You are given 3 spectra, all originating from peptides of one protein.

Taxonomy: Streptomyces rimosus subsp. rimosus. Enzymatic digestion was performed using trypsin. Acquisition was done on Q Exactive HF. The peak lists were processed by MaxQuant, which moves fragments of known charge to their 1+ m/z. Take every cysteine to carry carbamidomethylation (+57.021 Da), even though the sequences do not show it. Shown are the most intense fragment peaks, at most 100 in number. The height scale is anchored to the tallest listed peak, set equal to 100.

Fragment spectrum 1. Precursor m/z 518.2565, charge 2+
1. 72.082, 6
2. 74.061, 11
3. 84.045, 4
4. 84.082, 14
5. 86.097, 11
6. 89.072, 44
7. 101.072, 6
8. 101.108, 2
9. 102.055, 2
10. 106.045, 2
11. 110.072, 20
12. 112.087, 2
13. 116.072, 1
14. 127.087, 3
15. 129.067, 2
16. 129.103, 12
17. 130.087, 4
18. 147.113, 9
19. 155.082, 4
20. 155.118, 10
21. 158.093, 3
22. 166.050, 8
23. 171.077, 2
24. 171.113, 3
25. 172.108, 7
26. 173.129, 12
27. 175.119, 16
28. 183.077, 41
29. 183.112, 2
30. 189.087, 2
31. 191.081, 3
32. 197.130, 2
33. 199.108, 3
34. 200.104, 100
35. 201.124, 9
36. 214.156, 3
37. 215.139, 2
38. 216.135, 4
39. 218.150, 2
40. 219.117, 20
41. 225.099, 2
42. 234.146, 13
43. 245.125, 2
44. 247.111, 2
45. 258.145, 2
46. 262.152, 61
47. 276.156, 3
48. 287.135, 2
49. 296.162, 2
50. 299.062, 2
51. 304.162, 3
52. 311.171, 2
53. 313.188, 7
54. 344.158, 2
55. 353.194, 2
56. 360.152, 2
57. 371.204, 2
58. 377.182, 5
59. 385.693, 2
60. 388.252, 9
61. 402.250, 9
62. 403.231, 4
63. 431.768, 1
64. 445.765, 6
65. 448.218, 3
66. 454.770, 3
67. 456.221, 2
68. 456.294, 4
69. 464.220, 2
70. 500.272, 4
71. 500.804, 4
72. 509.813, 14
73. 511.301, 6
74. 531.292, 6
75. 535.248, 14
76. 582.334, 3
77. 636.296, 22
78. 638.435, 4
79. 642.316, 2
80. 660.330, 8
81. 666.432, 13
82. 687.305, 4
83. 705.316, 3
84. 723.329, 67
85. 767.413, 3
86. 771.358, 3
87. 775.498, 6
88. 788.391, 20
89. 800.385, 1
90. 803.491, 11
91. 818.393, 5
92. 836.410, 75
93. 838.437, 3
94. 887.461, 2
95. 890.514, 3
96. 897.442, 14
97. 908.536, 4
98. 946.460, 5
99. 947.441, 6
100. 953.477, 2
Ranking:
  AQLSTSADSR, probability 99%
Identified fragments: 74.061: imm. T; 84.045: imm. Q-NH3; 86.097: imm. L/I; 101.072: imm. Q; 112.087: imm. R-NH3; 158.093: y1-NH3; 171.077: internal ST-H2O; 172.108: a2; 173.129: internal LS-CO; 175.119: y1; 183.077: b2-NH3; 183.112: internal LS-H2O; 189.087: internal ST; 200.104: b2; 201.124: internal LS; 245.125: y2-NH3; 262.152: y2; 296.162: b3-NH3; 313.188: b3; 360.152: y3-NH3; 377.182: y3; 448.218: y4; 535.248: y5; 636.296: y6; 642.316: b7-NH3; 705.316: y7-H2O; 723.329: y7; 836.410: y8; 946.460: y9-H2O; 947.441: y9-NH3

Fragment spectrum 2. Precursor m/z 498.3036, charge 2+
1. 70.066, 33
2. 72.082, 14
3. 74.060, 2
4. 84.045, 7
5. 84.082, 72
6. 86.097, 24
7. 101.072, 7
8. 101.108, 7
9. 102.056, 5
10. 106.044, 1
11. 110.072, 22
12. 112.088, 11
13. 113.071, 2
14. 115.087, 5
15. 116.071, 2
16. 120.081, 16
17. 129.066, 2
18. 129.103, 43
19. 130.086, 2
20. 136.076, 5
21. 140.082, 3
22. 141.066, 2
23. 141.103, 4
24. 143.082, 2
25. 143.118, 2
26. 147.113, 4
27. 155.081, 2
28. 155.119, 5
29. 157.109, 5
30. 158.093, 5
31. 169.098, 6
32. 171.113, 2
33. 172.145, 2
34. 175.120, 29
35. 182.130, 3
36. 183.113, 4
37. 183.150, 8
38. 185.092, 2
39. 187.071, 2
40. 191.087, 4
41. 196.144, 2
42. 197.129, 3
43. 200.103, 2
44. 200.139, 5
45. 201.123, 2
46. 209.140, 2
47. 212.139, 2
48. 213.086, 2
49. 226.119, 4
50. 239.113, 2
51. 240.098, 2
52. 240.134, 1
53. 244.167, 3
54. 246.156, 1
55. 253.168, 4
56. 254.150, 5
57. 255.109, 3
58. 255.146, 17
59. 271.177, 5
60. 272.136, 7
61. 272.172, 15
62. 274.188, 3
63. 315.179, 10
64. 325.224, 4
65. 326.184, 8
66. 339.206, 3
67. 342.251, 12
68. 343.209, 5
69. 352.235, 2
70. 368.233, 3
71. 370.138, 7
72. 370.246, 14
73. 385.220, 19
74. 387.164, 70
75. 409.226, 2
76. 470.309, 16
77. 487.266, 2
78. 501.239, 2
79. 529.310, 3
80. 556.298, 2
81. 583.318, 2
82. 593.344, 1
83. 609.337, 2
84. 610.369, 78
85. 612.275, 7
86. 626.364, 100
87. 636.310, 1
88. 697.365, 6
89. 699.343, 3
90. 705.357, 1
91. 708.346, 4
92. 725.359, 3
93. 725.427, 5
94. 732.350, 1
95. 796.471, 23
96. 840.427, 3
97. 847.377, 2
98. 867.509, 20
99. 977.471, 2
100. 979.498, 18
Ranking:
  KAAVPSVPAR, probability 99%
Identified fragments: 70.066: imm. P; 72.082: imm. V; 84.082: imm. K-NH3; 101.108: a1; 112.088: imm. R-NH3; 157.109: y1-H2O; 158.093: y1-NH3; 172.145: a2; 175.120: y1; 182.130: b2-H2O; 183.113: b2-NH3; 200.139: b2; 246.156: y2; 253.168: b3-H2O; 254.150: b3-NH3; 271.177: b3; 326.184: y3-NH3; 339.206: internal AAVP; 342.251: a4; 343.209: y3; 352.235: b4-H2O; 370.246: b4; 529.310: y5; 609.337: y6-NH3; 626.364: y6; 725.427: y7; 796.471: y8; 867.509: y9

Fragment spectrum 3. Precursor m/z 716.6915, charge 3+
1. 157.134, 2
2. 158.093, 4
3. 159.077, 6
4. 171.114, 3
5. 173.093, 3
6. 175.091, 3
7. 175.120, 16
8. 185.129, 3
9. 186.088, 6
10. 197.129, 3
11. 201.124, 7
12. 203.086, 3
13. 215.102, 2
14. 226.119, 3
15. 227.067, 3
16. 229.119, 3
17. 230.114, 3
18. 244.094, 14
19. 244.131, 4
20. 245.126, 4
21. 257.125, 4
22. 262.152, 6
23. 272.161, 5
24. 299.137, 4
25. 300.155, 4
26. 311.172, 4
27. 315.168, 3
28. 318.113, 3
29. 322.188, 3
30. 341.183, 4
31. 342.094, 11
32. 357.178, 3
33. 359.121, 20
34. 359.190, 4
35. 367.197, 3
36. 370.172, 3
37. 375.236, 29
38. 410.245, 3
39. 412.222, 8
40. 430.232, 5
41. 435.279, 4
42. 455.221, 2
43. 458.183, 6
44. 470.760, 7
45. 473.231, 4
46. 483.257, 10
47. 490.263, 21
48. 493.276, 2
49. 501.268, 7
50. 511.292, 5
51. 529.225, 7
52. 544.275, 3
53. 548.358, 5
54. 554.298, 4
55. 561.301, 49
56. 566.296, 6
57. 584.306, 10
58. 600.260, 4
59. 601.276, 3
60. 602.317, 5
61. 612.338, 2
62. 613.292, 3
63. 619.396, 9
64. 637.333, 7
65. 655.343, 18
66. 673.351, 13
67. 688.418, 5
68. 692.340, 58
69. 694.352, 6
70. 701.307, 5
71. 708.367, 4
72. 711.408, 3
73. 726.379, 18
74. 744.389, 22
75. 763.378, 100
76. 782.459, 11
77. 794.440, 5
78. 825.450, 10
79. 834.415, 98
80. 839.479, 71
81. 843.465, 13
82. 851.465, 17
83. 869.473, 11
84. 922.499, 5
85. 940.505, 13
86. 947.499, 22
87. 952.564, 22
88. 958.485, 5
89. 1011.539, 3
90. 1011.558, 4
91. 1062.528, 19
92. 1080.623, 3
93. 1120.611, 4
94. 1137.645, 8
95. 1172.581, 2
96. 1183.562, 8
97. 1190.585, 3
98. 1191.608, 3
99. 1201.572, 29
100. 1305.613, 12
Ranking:
  TGLSAATAAVDQDLAAMADLSR, probability 99%
Identified fragments: 157.134: internal LA-CO; 158.093: y1-NH3; 159.077: b2; 171.114: internal GL; 173.093: internal AT; 175.091: internal AM-CO; 175.120: y1; 185.129: internal LA; 201.124: internal LS; 203.086: internal AM; 215.102: internal VD; 226.119: internal AAT-H2O; 229.119: internal DL; 230.114: internal SAA; 244.094: internal DQ; 244.131: internal AAT; 245.126: y2-NH3; 262.152: y2; 272.161: b3; 300.155: internal DLA; 315.168: internal AATA; 318.113: internal MAD; 341.183: b4-H2O; 357.178: internal QDL; 359.121: internal DQD; 359.190: b4; 375.236: y3; 412.222: b5-H2O; 430.232: b5; 483.257: b6-H2O; 490.263: y4; 501.268: b6; 544.275: y5-NH3; 561.301: y5; 584.306: b7-H2O; 602.317: b7; 655.343: b8-H2O; 673.351: b8; 692.340: y6; 726.379: b9-H2O; 744.389: b9; 763.378: y7; 825.450: b10-H2O; 834.415: y8; 843.465: b10; 947.499: y9; 958.485: b11; 1062.528: y10; 1172.581: y11-H2O; 1183.562: b13-H2O; 1190.585: y11; 1201.572: b13; 1305.613: y12

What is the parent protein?
Linear gramicidin synthase subunit B (lgrB1, A0ABY3YSQ8).